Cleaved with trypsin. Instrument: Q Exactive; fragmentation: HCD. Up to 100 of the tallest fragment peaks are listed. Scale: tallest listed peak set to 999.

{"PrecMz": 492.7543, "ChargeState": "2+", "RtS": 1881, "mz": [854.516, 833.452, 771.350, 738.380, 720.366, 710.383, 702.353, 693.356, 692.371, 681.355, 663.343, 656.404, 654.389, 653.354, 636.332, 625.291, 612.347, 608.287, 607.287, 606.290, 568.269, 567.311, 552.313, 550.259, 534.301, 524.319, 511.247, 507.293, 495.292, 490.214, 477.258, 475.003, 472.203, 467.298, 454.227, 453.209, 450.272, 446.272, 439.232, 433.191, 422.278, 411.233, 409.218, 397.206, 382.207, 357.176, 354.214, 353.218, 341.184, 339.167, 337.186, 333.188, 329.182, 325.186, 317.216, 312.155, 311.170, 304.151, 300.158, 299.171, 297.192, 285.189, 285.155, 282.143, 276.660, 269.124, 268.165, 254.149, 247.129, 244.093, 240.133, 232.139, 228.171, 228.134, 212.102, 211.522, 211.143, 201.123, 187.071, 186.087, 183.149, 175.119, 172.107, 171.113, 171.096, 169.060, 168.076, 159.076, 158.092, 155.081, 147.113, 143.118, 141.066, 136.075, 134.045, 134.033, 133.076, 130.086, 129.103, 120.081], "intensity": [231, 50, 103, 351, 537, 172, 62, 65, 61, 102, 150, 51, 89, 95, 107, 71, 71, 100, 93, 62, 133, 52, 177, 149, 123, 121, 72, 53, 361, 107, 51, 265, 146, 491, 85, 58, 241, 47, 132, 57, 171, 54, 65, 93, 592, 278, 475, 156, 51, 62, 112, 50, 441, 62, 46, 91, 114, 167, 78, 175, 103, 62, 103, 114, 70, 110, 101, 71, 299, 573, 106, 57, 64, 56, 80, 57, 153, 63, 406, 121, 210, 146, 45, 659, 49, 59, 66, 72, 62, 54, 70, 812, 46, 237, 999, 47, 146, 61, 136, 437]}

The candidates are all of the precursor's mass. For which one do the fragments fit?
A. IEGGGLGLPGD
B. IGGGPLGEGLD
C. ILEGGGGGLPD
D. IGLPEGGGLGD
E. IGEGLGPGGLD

B fits best. Matched fragment ions of the b and y series: 3 for A, 13 for B, 1 for C, 5 for D and 8 for E.

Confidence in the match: near certain
Peak annotations: y1+ 134.045, a2+ 143.118, b2+ 171.113, int. GGP 212.102, b3+ 228.134, int. GEG 244.093, y2+ 247.129, int. GPL 268.165, int. GGGP 269.124, int. LGE-H2O 282.143, b4+ 285.155, int. LGE 300.158, y3+ 304.151, int. GGPL 325.186, a5+ 354.214, int. LGEG 357.176, b5+ 382.207, int. PLGE 397.206, y4+ 433.191, int. PLGEG 454.227, a6+ 467.298, y5-H2O+ 472.203, y5+ 490.214, b6+ 495.292, a7+ 524.319, b7-H2O+ 534.301, b7+ 552.313, int. PLGEGL 567.311, b8-H2O+ 663.343, b8+ 681.355, a9+ 710.383, b9-H2O+ 720.366, b9+ 738.380, b10-H2O+ 833.452